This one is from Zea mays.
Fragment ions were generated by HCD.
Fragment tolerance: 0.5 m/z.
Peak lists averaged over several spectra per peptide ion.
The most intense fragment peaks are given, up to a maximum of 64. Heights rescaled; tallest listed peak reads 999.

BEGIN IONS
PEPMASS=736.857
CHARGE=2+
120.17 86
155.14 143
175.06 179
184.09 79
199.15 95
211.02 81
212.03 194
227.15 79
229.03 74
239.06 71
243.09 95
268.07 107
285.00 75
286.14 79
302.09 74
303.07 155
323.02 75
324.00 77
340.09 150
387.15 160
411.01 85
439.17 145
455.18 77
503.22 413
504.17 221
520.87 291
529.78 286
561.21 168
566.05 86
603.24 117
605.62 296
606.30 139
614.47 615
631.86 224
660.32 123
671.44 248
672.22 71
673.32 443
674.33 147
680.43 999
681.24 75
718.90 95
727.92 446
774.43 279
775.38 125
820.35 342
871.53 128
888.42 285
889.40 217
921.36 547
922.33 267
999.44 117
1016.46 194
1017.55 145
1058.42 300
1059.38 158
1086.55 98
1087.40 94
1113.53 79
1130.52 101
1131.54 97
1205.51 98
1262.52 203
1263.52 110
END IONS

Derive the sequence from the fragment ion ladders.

Precursor m/z 736.857, charge 2+, neutral mass 1471.699 Da.

From a start of water plus a proton (19.018), the y ions read from the C-terminal end:
y1 175.06: +156.04 = R
y2 303.07: +128.01 = K/Q
y(n) 504.17: +201.10 = a gap (could be N + S, in either order)
y(n) 561.21: +57.04 = G
y(n) 660.32: +99.11 = V
y(n) 820.35: +160.03 = a gap (could be C + G, in either order)
y(n) 921.36: +101.01 = T
y(n) 1058.42: +137.06 = H
y(n) 1205.51: +147.09 = F
y(n) 1262.52: +57.01 = G
How far from the last y ion to MH+? 210.19 = a gap (could be L/I + P, in either order)

b ladder, read from the N-terminal end, beginning with a proton (1.007):
b2 211.02: +210.01 = a gap (could be L/I + P, in either order)
b3 268.07: +57.05 = G
b(n) 1113.53: +845.46 = unidentified residues
What is left from the last b ion to MH+ less water: 341.17 = unidentified residues

Joining the ladders at b 1113.53 and y 504.17: 143.99 = a gap (could be G + S, in either order)
Joining the ladders at b 1113.53 and y 303.07: 57.11 = G

These singly charged ions give only part of the sequence: [210.01]GFHT[160.03]VG[143.99]G(K/Q)R.

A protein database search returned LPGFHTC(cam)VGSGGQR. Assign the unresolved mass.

- LP: calculated 210.137, observed 210.01
- C(cam): calculated 160.031, observed 160.03
- SG: calculated 144.053, observed 143.99
Its calculated mass is 1471.699 Da, and the precursor gives 1471.699.

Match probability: 0.99
Fragment ions: imm(F) (120.17), y1 (175.06), b2 (211.02), b3 (268.07), y2-H2O (285.00), y2-NH3 (286.14), y2 (303.07), a4 (387.15), y5 (504.17), y10-H2O^2+ (520.87), y10^2+ (529.78), y6 (561.21), y11^2+ (603.24), y12^2+ (631.86), y7 (660.32), y13-H2O^2+ (671.44), y13^2+ (680.43), precursor-H2O^2+ (727.92), y8 (820.35), y9 (921.36), y9 13C (922.33), y10 (1058.42), y10 13C (1059.38), b11 (1113.53), y11 (1205.51), y12 (1262.52), y12 13C (1263.52)